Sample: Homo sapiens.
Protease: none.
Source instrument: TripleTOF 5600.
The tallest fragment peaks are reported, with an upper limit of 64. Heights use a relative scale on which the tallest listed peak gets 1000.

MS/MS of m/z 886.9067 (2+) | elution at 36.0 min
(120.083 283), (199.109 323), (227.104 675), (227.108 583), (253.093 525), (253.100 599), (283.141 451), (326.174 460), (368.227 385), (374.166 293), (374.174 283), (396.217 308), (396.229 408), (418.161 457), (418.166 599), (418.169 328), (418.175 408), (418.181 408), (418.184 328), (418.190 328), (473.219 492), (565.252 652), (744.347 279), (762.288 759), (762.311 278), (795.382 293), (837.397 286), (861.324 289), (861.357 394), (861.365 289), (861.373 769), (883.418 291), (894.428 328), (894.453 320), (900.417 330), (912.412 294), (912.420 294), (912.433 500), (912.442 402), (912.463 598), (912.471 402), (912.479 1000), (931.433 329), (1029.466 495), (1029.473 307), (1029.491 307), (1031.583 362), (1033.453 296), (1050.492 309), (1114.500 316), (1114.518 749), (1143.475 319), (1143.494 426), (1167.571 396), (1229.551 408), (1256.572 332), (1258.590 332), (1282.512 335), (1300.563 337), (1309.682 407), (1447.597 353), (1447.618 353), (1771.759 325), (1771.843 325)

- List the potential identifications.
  {"VPEFADSDPANIVHDF": "very strong"}

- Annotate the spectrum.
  {"y3+": 418.175, "y8+": 912.463, "y10+": 1114.518, "y11+": 1229.551, "y12+": 1300.563, "b3+": 326.174, "b8+": 861.365, "b10+": 1029.466, "b11+": 1143.494, "b12+": 1256.572, "y8-H2O+": 894.453, "imm F": 120.083}

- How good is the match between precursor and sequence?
  Calculation gives m/z 886.9099, hence an error of -3.7 ppm.